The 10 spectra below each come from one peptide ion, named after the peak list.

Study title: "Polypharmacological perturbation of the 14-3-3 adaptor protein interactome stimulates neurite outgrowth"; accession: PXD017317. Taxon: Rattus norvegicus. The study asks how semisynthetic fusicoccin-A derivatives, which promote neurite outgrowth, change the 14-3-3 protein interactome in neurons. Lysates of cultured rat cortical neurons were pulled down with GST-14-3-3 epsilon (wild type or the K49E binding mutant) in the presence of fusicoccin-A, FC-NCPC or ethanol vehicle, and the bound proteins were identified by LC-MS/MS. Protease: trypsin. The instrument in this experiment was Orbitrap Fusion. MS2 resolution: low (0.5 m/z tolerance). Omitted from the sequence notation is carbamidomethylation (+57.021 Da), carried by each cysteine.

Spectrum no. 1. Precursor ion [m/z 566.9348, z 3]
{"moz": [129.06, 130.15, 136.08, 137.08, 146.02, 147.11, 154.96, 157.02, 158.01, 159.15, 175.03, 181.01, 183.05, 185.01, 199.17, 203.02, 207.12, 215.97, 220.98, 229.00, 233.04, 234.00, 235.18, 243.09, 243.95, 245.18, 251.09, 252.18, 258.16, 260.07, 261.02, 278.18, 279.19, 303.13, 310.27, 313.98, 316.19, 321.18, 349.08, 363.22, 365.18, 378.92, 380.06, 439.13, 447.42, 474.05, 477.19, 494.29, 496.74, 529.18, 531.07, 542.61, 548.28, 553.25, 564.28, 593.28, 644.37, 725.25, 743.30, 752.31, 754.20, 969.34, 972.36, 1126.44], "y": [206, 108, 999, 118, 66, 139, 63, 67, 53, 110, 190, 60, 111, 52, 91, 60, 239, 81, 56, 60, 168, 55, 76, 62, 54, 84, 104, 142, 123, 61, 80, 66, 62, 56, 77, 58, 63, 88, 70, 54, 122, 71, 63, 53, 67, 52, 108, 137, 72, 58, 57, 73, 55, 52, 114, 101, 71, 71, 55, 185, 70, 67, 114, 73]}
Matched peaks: 136.08 (imm. Y) | 157.02 (y1-H2O) | 175.03 (y1) | 207.12 (a2) | 235.18 (b2) | 245.18 (y2-NH3) | 349.08 (y3) | 363.22 (b3) | 477.19 (y4) | 564.28 (y5) | 752.31 (y7) | 972.36 (y9) | 1126.44 (y11)
Best hit: SFQPLGPGYGMSQSSR (prob. 99%)
Cleavages seen: 9 of 15
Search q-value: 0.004
Observed mass: 1697.783 Da

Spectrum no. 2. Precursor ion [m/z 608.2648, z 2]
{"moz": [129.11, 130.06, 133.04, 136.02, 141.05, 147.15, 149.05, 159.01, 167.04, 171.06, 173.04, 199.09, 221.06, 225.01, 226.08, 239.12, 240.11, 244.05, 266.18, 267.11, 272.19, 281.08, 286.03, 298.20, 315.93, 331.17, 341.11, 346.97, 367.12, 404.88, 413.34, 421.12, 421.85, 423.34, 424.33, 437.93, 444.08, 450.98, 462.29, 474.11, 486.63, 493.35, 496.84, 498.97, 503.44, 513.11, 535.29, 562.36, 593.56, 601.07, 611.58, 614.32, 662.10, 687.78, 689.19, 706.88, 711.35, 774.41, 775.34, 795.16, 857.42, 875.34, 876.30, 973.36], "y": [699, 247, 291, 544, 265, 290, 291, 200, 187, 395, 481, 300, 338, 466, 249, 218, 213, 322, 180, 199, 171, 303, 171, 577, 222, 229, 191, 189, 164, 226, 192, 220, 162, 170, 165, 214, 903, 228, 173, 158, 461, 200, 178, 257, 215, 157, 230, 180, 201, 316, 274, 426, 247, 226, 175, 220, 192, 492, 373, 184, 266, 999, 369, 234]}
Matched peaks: 129.11 (y1-H2O) | 147.15 (y1) | 173.04 (b2) | 244.05 (b3) | 266.18 (y2-H2O) | 267.11 (y2-NH3) | 341.11 (b4) | 444.08 (y3) | 486.63 (y8++) | 614.32 (y5) | 774.41 (y6) | 875.34 (y7) | 876.30 (y7 iso1)
Best hit: GDAPTCGICHK (prob. 99%)
Cleavages seen: 7 of 10
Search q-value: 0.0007
Observed mass: 1214.515 Da

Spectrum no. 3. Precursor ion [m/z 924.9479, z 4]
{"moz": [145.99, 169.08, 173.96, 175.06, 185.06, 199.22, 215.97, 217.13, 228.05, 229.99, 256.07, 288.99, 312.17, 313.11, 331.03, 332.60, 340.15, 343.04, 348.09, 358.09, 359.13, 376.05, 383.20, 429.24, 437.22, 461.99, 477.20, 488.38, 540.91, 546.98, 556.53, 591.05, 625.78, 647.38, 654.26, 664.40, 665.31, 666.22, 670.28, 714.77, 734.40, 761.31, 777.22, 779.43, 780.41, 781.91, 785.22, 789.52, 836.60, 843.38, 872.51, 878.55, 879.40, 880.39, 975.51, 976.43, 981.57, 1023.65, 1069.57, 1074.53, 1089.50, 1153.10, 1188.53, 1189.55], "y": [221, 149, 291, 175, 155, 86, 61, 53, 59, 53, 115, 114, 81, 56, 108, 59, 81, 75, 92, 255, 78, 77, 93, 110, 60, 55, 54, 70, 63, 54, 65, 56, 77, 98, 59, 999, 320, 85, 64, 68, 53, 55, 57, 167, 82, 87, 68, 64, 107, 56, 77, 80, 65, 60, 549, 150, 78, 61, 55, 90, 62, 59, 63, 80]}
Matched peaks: 145.99 (a1) | 173.96 (b1) | 175.06 (y1) | 288.99 (b2) | 312.17 (y2) | 348.09 (a3) | 358.09 (b3-H2O) | 359.13 (b3-H2O iso1) | 376.05 (b3) | 488.38 (y9++) | 647.38 (y6-NH3) | 664.40 (y6) | 665.31 (y6 iso1) | 777.22 (b7) | 779.43 (y7) | 780.41 (y7 iso1) | 878.55 (y8) | 975.51 (y9) | 976.43 (y9 iso1) | 1074.53 (y10) | 1189.55 (y11)
Best hit: [Acetyl]-MDSASQDINLNSPNKGVLSDFMTDVPVDPGVVHR (prob. 90%)
Cleavages seen: 12 of 33
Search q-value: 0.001
Observed mass: 3695.762 Da

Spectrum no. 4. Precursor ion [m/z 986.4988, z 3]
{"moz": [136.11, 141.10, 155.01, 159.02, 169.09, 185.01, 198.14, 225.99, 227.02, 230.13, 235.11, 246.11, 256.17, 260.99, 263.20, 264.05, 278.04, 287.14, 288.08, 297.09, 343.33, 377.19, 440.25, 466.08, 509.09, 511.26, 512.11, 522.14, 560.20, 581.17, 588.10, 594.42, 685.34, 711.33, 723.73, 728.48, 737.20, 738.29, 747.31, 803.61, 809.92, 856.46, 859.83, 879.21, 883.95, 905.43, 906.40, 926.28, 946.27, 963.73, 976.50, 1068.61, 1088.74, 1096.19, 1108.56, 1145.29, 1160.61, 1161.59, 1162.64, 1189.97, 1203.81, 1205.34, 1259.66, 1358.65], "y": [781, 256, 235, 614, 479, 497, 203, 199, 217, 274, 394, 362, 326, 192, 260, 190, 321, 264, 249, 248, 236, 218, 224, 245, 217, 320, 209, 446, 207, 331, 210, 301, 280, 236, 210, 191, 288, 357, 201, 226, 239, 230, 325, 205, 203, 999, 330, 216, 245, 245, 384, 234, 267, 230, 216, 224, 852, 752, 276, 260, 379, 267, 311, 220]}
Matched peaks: 155.01 (b2-H2O) | 256.17 (y5++) | 343.33 (y3) | 440.25 (b5) | 511.26 (y5) | 685.34 (a8) | 905.43 (y9) | 906.40 (y9 iso1) | 976.50 (y10) | 1160.61 (y12) | 1161.59 (y12 iso1) | 1259.66 (y13)
Best hit: ATAPVSSVCSQTNGALGPVPSAPAPEPAAPR (prob. 90%)
Cleavages seen: 7 of 30
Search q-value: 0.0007
Observed mass: 2956.475 Da

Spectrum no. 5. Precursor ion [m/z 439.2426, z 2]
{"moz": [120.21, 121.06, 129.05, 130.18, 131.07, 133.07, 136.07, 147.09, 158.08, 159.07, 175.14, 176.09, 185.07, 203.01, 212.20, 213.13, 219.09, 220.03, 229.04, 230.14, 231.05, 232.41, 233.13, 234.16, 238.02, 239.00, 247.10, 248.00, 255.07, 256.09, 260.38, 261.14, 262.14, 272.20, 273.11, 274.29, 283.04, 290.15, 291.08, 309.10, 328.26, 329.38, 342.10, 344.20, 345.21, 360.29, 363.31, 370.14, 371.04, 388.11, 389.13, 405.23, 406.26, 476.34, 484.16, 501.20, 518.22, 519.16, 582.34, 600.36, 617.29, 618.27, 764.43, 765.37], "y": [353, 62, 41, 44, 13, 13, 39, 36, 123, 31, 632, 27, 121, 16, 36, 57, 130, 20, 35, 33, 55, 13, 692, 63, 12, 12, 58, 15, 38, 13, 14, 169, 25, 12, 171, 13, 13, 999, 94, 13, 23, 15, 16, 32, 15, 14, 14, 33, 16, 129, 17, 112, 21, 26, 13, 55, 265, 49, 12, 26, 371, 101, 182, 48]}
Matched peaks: 120.21 (imm. F) | 158.08 (y1-NH3) | 175.14 (y1) | 233.13 (a2) | 261.14 (b2) | 273.11 (y2-NH3) | 290.15 (y2) | 388.11 (y3-NH3) | 389.13 (y3-NH3 iso1) | 405.23 (y3) | 406.26 (y3 iso1) | 501.20 (y4-NH3) | 518.22 (y4) | 519.16 (y4 iso1) | 600.36 (y5-NH3) | 617.29 (y5) | 618.27 (y5 iso1) | 764.43 (y6) | 765.37 (y6 iso1)
Best hit: LFVLDDR (prob. 90%); KSGSSAVGGK (prob. 5%)
More than one sequence is compatible with the scan.
Cleavages seen: 6 of 6
Observed mass: 876.471 Da

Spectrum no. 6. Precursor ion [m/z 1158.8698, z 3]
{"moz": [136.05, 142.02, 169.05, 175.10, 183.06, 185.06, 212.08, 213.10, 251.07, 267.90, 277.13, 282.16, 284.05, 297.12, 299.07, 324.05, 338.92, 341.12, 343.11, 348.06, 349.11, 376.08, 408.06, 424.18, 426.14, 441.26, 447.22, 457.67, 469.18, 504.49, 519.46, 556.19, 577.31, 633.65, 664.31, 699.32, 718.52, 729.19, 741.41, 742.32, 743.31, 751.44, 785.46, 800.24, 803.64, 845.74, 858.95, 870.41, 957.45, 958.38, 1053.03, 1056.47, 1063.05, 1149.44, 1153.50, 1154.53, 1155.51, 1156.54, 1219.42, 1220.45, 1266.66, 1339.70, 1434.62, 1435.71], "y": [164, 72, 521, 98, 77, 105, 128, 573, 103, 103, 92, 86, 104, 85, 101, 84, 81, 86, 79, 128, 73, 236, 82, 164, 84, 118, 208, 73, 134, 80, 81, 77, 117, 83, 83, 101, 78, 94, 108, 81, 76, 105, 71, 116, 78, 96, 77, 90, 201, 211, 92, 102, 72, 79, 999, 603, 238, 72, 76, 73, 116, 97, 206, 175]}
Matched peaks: 136.05 (imm. Y) | 175.10 (y1) | 213.10 (y3++) | 277.13 (y4++) | 299.07 (b4) | 343.11 (y5++) | 441.26 (a6) | 469.18 (b6) | 556.19 (b7) | 577.31 (y10++) | 741.41 (y6) | 870.41 (y7) | 957.45 (y8) | 1056.47 (y9) | 1153.50 (y10) | 1154.53 (y10 iso1) | 1219.42 (b13) | 1220.45 (b13 iso1) | 1266.66 (y11) | 1434.62 (y13) | 1435.71 (y13 iso1)
Best hit: SGPGGISTESDCAFEPDYAVPALPVSEGMQHIR (prob. 90%)
Cleavages seen: 15 of 32
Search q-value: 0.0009
Observed mass: 3473.588 Da

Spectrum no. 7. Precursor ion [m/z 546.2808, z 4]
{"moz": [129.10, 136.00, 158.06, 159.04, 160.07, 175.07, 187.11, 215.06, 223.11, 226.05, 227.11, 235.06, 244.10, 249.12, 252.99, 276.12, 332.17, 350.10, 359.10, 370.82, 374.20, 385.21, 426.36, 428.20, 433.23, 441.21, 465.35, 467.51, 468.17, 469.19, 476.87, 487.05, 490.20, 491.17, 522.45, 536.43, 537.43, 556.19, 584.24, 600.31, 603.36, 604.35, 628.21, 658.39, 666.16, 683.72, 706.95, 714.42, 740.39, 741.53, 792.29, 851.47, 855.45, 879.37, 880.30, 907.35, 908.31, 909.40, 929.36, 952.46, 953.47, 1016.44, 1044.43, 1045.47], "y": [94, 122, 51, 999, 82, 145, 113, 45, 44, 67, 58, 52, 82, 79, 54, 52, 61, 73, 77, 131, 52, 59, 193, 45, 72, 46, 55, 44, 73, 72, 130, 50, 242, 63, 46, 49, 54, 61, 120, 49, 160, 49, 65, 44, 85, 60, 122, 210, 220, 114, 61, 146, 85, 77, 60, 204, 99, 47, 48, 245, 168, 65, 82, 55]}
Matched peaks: 158.06 (y1-NH3) | 159.04 (a2) | 175.07 (y1) | 187.11 (b2) | 276.12 (y2) | 370.82 (y6++) | 428.20 (y7++) | 476.87 (y8++) | 490.20 (y4) | 491.17 (y4 iso1) | 603.36 (y5) | 604.35 (y5 iso1) | 658.39 (y11++) | 666.16 (y17+++) | 706.95 (y12++) | 740.39 (y6) | 741.53 (y6 iso1) | 855.45 (y7) | 952.46 (y8) | 953.47 (y8 iso1)
Best hit: SVDSRPQPPEHPDHLTITR (prob. 99%)
Cleavages seen: 10 of 18
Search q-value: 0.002
Observed mass: 2181.094 Da

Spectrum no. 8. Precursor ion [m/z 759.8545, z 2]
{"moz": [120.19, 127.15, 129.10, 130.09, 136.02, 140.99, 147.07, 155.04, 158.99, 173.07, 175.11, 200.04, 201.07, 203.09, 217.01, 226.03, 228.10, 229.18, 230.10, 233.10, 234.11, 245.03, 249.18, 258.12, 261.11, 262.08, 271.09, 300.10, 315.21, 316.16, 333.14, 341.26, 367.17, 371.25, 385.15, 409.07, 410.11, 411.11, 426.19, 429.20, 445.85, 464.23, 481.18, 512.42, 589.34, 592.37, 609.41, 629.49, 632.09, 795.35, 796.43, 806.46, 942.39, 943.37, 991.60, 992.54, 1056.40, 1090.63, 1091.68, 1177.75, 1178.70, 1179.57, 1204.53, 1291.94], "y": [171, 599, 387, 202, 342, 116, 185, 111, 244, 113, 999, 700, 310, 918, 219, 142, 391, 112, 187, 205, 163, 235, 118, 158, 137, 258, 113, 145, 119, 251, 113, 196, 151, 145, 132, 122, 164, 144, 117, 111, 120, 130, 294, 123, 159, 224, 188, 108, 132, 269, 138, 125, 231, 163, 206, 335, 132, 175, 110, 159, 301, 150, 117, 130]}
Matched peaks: 120.19 (imm. F) | 129.10 (y1-H2O) | 136.02 (imm. Y) | 147.07 (y1) | 175.11 (a2) | 203.09 (b2) | 316.16 (b3) | 367.17 (y3) | 464.23 (y4-NH3) | 481.18 (y4) | 609.41 (y5) | 795.35 (y7) | 796.43 (y7 iso1) | 942.39 (y8) | 943.37 (y8 iso1) | 1056.40 (y9)
Best hit: AMIFNFGEQNGYK (prob. 99%)
Cleavages seen: 9 of 12
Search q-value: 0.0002
Observed mass: 1517.694 Da

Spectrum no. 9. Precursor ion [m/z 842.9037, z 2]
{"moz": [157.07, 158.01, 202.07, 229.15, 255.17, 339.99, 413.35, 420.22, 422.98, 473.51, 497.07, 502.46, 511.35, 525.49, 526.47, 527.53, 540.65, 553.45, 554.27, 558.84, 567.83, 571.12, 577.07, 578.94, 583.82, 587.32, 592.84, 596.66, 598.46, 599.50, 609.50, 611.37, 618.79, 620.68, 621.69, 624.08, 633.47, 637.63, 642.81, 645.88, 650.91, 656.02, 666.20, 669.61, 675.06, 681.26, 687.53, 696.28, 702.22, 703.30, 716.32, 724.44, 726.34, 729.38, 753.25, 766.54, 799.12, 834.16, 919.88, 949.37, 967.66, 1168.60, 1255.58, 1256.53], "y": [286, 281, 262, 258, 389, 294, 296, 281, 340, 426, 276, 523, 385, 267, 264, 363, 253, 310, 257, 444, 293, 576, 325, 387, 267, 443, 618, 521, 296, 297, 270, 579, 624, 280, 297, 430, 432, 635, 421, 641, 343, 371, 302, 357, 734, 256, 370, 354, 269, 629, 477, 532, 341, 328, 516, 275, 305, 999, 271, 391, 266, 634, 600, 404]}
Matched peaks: 157.07 (y1-H2O) | 202.07 (b3) | 497.07 (y5) | 611.37 (y6) | 724.44 (y7) | 834.16 (prec-H2O++) | 967.66 (y9) | 1168.60 (y11) | 1255.58 (y12) | 1256.53 (y12 iso1)
Best hit: GGSGGNSSNDKLNGPAPR (prob. 90%)
Cleavages seen: 7 of 17
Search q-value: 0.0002
Observed mass: 1683.793 Da

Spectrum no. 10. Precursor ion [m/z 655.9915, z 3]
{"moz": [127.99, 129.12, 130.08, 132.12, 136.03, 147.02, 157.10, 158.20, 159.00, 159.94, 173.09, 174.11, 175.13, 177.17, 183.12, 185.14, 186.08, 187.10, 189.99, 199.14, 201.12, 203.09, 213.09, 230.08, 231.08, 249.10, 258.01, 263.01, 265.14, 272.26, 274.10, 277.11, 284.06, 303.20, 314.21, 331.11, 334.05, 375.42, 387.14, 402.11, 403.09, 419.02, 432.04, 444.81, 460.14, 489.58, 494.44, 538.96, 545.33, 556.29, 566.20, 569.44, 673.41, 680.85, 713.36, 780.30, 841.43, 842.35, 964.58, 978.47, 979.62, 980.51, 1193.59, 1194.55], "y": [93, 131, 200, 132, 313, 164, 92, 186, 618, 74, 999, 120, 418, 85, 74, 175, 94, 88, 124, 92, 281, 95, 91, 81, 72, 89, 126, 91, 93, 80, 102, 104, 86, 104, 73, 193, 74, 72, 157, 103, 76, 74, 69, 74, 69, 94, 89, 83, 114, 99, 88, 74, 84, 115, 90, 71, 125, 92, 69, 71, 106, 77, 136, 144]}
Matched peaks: 136.03 (imm. Y) | 157.10 (y1-H2O) | 159.00 (imm. W) | 173.09 (a2) | 175.13 (y1) | 183.12 (b2-H2O) | 201.12 (b2) | 387.14 (b3) | 460.14 (y11+++) | 566.20 (y4) | 713.36 (y5) | 841.43 (y6) | 978.47 (y7) | 1193.59 (y9)
Best hit: SIWAMAISQHQFYLDR (prob. 99%)
Cleavages seen: 9 of 15
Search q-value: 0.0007
Observed mass: 1964.953 Da